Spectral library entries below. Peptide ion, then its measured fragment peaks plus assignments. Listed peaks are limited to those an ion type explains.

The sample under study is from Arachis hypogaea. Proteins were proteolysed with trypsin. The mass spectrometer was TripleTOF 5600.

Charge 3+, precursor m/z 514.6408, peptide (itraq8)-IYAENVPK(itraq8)
	{136.075, 37} [imm(Y)]
	{390.309, 13} [a1]
	{418.295, 100} [b1]
	{451.310, 72} [y1]
	{548.368, 99} [y2]
	{553.360, 9} [a2]
	{581.352, 42} [b2]
	{652.393, 32} [b3]
	{781.429, 28} [b4]
	{895.480, 56} [b5]
Estimated probability: 99%

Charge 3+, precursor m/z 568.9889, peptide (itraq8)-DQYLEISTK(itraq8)
	{101.070, 11} [imm(Q)]
	{102.054, 12} [imm(E)]
	{136.076, 100} [imm(Y)]
	{305.212, 36} [whole tag]
	{420.237, 71} [b1]
	{451.310, 74} [y1]
	{520.300, 14} [a2]
	{548.297, 64} [b2]
	{552.356, 18} [y2]
	{639.407, 19} [y3]
	{683.370, 27} [a3]
	{711.366, 73} [b3]
	{752.488, 20} [y4]
	{824.447, 14} [b4]
	{953.479, 41} [b5]
Estimated probability: 99%

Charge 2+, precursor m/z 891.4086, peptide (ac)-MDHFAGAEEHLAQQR
	{110.071, 53} [imm(H)]
	{175.119, 32} [y1]
	{398.155, 71} [a3]
	{426.147, 100} [b3]
	{502.272, 31} [y4]
	{573.215, 56} [b4]
	{615.360, 20} [y5]
	{644.249, 40} [b5]
	{752.429, 52} [y6]
	{1010.494, 26} [y8]
	{1138.579, 72} [y10]
	{1209.585, 21} [y11]
	{1493.731, 33} [y13]
Estimated probability: 99%

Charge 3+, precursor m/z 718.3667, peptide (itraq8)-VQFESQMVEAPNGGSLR
	{104.052, 14} [imm(M)]
	{158.089, 17} [y1-NH3]
	{305.214, 29} [whole tag]
	{404.281, 78} [b1]
	{489.275, 100} [y5]
	{532.331, 64} [b2]
	{651.414, 13} [a3]
	{679.408, 47} [b3]
	{808.439, 30} [b4]
	{877.471, 17} [b5-H2O]
	{883.422, 13} [y9-NH3]
	{895.477, 16} [b5]
	{1005.532, 15} [b6-H2O]
	{1023.560, 30} [b6]
	{1154.584, 31} [b7]
Estimated probability: 99%